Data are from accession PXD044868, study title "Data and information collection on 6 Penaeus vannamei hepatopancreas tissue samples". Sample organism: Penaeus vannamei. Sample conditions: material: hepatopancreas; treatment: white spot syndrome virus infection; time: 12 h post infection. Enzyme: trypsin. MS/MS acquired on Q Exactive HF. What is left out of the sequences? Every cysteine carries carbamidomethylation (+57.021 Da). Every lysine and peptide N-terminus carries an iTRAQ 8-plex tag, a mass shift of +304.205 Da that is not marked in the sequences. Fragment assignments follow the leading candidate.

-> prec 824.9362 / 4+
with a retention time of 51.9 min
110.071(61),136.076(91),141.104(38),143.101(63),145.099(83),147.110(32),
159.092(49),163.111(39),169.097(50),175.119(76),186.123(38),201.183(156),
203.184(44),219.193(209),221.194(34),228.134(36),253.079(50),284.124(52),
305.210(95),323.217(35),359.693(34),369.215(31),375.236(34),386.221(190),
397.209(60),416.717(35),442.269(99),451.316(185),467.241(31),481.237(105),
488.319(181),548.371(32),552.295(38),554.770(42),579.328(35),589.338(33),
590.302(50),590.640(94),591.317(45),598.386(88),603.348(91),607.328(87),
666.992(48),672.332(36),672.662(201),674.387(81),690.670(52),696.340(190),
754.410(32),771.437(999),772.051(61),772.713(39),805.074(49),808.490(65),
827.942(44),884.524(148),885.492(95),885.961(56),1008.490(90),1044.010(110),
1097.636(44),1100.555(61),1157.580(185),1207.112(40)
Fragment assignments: 175.12 [y1 +R], 375.24 [y3 +VT], 488.32 [y4 +I], 603.35 [y5 +D], 674.39 [y6 +A], 771.44 [y7 +P], 386.22 [y7^2], 884.52 [y8 +L], 1097.64 [y10 +NV], 442.27 [b1 +H], 589.34 [b2 +F], 359.69 [b3^2 +E], 416.72 [b4^2 +N], 481.24 [b5^2 +E], 554.77 [b6^2 +F], 827.94 [b8^2 +NK], 552.30 [b8^3], 590.64 [b9^3 +D], 1008.49 [b11^2 +MD], 672.66 [b11^3], 1044.01 [b12^2 +A], 696.34 [b12^3], 1100.56 [b13^2 +L], 1157.58 [b14^2 +N], 772.05 [b14^3], 1207.11 [b15^2 +V], 805.07 [b15^3], 754.41 [y7-17], 141.10 [internal PA-28], 169.10 [internal PA], 228.13 [internal LN], 284.12 [internal PAD], 397.21 [internal LPAD], 110.07 [H immonium]
Sequence: HFENEFNKDMDALNVLPADIVTR
Match confidence: very strong
Next best: none
Chemical formula: C132[13C]14H230N38[15N]2O44S | Calculated monoisotopic mass: 3295.7121 Da | Precursor mass error: +1.1 ppm | Explained intensity: 65% | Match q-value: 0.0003 | Protein: Cysteine--tRNA ligase, cytoplasmic (C7M84_014394, A0A3R7QHD6) | Protein's organism: Penaeus vannamei